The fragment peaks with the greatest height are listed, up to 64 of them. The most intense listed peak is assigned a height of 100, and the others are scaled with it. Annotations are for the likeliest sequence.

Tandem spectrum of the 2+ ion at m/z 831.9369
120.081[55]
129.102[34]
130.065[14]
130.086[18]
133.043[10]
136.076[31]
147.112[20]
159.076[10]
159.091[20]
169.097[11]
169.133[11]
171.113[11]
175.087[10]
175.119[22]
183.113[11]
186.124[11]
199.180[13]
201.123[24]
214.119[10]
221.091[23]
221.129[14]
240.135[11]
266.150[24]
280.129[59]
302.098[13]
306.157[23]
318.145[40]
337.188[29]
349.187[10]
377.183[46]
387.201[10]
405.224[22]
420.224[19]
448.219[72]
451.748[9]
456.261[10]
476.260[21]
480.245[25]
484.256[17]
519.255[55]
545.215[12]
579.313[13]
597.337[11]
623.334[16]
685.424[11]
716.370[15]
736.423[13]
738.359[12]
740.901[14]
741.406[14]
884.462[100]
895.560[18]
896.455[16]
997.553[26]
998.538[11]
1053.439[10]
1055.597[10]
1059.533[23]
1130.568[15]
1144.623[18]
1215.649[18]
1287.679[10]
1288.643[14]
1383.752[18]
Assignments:
147.112,y1
480.245,y4
579.313,y5
716.370,y6
884.462,y8
997.553,y9
1144.623,y10
1215.649,y11
1383.752,y13
740.901,y14++
280.129,b3
377.183,b4
448.219,b5
519.255,b6
129.102,y1-H2O
130.086,y1-NH3
349.187,a4
420.224,a5
169.097,internal AP
171.113,internal VA
240.135,internal PAA
266.150,internal APP
306.157,internal PAH
337.188,internal APPA
387.201,internal PAAF
405.224,internal PAHV
476.260,internal PAHVA
484.256,internal PPAAF
597.337,internal PPAAFI
623.334,internal PAHVAF
120.081,immonium F
741.406,y14++ isotope
Plausible peptides:
1. (-17.03)-QAPPAAFIPAHVAFDK, firm, 99%
Chemical formula: C80H115N19O20 | Precursor mass error: +1.6 ppm | Explained intensity: 64% | Bonds covered: 11 of 15 | Observed mass: 1661.859 Da

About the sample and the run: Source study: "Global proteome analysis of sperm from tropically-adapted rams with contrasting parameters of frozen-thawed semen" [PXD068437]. Organism(s): Ovis aries. Label-free shotgun proteomics of sperm from tropically adapted hair rams classified as high or low semen freezability based on the loss of post-thaw motility. Each ram contributed two pooled sperm samples, from odd- and even-numbered collection days, each run in technical duplicate. The aim was to find proteins linked to sperm cryotolerance. Proteins were proteolysed with trypsin. What were the spectra measured on? Q Exactive Plus.